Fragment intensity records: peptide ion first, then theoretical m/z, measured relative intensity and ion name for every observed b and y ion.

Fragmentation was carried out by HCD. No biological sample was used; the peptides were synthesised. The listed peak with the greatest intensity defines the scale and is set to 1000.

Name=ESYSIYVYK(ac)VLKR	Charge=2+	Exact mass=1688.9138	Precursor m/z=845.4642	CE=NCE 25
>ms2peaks
175.1190;150 (y1),217.0819;70 (b2),303.2139;130 (y2),380.1452;60 (b3),416.2980;100 (y3)
467.1772;130 (b4),515.3664;110 (y4),555.8372;140 (y8(2+)),580.2613;80 (b5),612.3792;100 (y9(2+))
655.8952;210 (y10(2+)),685.4719;170 (y5),737.4268;240 (y11(2+)),743.3246;70 (b6),780.9429;130 (y12(2+))
842.3931;60 (b7),848.5353;560 (y6),947.6036;470 (y7),1110.6670;1000 (y8),1175.5619;20 (b9)
1223.7511;170 (y9),1274.6304;40 (b10),1310.7831;200 (y10),1473.8464;20 (y11),1515.8093;10 (b12)
END

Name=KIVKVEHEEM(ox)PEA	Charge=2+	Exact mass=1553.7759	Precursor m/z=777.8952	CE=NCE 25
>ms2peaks
219.0975;20 (y2),242.1863;40 (b2),316.1503;1000 (y3),341.2547;70 (b3),463.1857;110 (y4)
469.3497;50 (b4),568.4181;120 (b5),592.2283;30 (y5),620.3237;290 (b10(2+)),657.3057;80 (y11(2+))
668.8501;70 (b11(2+)),697.4607;110 (b6),713.8478;80 (y12(2+)),721.2709;30 (y6),733.3714;700 (b12(2+))
834.5196;90 (b7),858.3298;120 (y7),963.5622;60 (b8),987.3724;70 (y8),1086.4408;60 (y9)
1092.6047;130 (b9),1214.5358;50 (y10),1239.6401;450 (b10),1313.6042;40 (y11)
END

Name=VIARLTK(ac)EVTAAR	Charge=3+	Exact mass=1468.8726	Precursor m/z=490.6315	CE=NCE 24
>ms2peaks
175.1190;20 (y1),209.6241;10 (y4(2+)),213.1598;80 (b2),246.1561;10 (y2),259.1583;10 (y5(2+))
317.1932;50 (y3),408.7323;10 (y7(2+)),412.7713;30 (b7(2+)),418.2408;220 (y4),477.2926;80 (b8(2+))
517.3093;100 (y5),526.8268;10 (b9(2+)),577.3506;30 (b10(2+)),593.8488;20 (y10(2+)),629.3673;1000 (y11(2+))
646.3519;110 (y6),654.4297;20 (b6),685.9094;240 (y12(2+)),816.4574;20 (y7),824.5353;30 (b7)
953.5778;80 (b8)
END

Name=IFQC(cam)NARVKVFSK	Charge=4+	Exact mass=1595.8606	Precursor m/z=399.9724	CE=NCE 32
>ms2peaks
147.1128;390 (y1),234.1448;620 (y2),240.6445;10 (y4(2+)),261.1598;90 (b2),381.2133;470 (y3)
389.2183;20 (b3),403.5571;50 (y10(3+)),406.2255;40 (b10(3+)),432.2767;40 (y7(2+)),446.2433;40 (y11(3+))
467.7953;100 (y8(2+)),480.2816;220 (y4),484.2590;60 (b12(3+)),495.2661;60 (y12(3+)),524.8167;250 (y9(2+))
604.8320;1000 (y10(2+)),608.3766;50 (y5),668.8613;510 (y11(2+)),707.4450;40 (y6),934.5833;10 (y8)
1048.6262;20 (y9)
END

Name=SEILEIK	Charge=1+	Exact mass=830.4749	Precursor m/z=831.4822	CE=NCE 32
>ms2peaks
147.1128;160 (y1),217.0819;520 (b2),260.1969;320 (y2),330.1660;1000 (b3),389.2395;250 (y3)
443.2500;470 (b4),502.3235;290 (y4),572.2926;560 (b5),615.4076;120 (y5),685.3767;80 (b6)
END

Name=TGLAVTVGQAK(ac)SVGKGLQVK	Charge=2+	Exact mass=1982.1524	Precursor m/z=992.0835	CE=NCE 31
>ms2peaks
147.1128;80 (y1),272.1605;370 (b3),343.1976;400 (b4),442.2660;150 (b5),543.3137;70 (b6)
544.3453;180 (y5),642.3821;70 (b7),672.4403;50 (y6),720.9303;40 (y14(2+)),729.4617;270 (y7)
771.4541;240 (y15(2+)),820.9883;190 (y16(2+)),828.5302;50 (y8),856.5069;80 (y17(2+)),915.5622;290 (y9)
1085.6677;200 (y10),1156.7048;310 (y11),1284.7634;70 (y12),1341.7849;1000 (y13),1440.8533;300 (y14)
1541.9010;510 (y15)
END

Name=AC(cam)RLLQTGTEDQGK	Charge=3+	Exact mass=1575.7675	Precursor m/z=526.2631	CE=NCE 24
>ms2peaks
147.1128;40 (y1),204.1343;70 (y2),232.0750;40 (b2),251.1337;50 (b4(2+)),307.6758;220 (b5(2+))
332.1928;150 (y3),339.1587;110 (y6(2+)),367.6694;70 (y7(2+)),371.7051;580 (b6(2+)),388.1761;70 (b3)
418.1932;160 (y8(2+)),422.2289;340 (b7(2+)),447.2198;180 (y4),450.7396;110 (b8(2+)),501.2602;300 (b4)
538.7646;30 (y10(2+)),576.2624;390 (y5),614.3443;630 (b5),623.2982;10 (b11(2+)),673.3572;130 (y12(2+))
677.3101;490 (y6),734.3315;900 (y7),742.4028;480 (b6),753.3725;100 (y13(2+)),835.3792;1000 (y8)
843.4506;110 (b7),900.4720;70 (b8),963.4378;110 (y9)
END

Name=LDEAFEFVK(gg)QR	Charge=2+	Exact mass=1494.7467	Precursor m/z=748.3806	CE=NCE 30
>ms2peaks
175.1190;170 (y1),229.1183;520 (b2),303.1775;180 (y2),358.1609;380 (b3),429.1980;250 (b4)
534.2853;90 (y7(2+)),545.3154;520 (y3),576.2664;80 (b5),634.3251;40 (y9(2+)),644.3839;460 (y4)
691.8386;50 (y10(2+)),705.3090;50 (b6),791.4523;820 (y5),920.4948;1000 (y6),1067.5632;870 (y7)
1138.6003;360 (y8),1267.6429;90 (y9),1382.6699;60 (y10)
END

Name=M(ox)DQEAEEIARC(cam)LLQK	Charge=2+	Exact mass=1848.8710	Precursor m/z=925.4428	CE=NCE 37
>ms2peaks
147.1128;400 (y1),263.0696;640 (b2),275.1714;320 (y2),388.2554;300 (y3),391.1282;950 (b3)
501.3395;50 (y4),520.1708;360 (b4),565.8212;40 (y9(2+)),591.2079;130 (b5),595.2614;120 (b10(2+))
661.3702;100 (y5),665.8610;80 (y11(2+)),675.2767;100 (b11(2+)),720.2505;90 (b6),730.3823;40 (y12(2+))
794.4116;150 (y13(2+)),817.4713;320 (y6),849.2931;50 (b7),851.9250;100 (y14(2+)),888.5084;790 (y7)
1001.5925;530 (y8),1130.6350;700 (y9),1189.5154;40 (b10),1259.6776;760 (y10),1330.7147;1000 (y11)
1459.7573;440 (y12),1462.6301;60 (b12),1575.7141;80 (b13),1587.8159;50 (y13),1702.8429;30 (y14)
END

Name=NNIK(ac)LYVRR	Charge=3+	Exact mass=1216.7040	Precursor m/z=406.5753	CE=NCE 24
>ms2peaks
175.1190;40 (y1),229.0931;140 (b2),297.1795;120 (y4(2+)),342.1772;20 (b3),353.7216;520 (y5(2+))
438.7743;1000 (y6(2+)),495.3164;790 (y7(2+)),552.3378;390 (y8(2+)),593.3518;20 (y4)
END

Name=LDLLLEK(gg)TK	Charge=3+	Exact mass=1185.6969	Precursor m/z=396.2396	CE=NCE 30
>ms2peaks
147.1128;210 (y1),229.1183;920 (b2),248.1605;390 (y2),342.2024;1000 (b3),366.7162;50 (y5(2+))
423.2582;30 (y6(2+)),455.2864;190 (b4),490.2984;700 (y3),619.3409;750 (y4),732.4250;670 (y5)
845.5091;260 (y6)
END

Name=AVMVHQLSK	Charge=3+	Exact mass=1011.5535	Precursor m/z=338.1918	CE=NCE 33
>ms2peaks
147.1128;780 (y1),171.1128;350 (b2),234.1448;710 (y2),306.6768;870 (y5(2+)),347.2289;270 (y3)
356.2110;190 (y6(2+)),421.7313;90 (y7(2+)),475.2875;550 (y4),612.3464;1000 (y5),711.4148;310 (y6)
842.4553;60 (y7)
END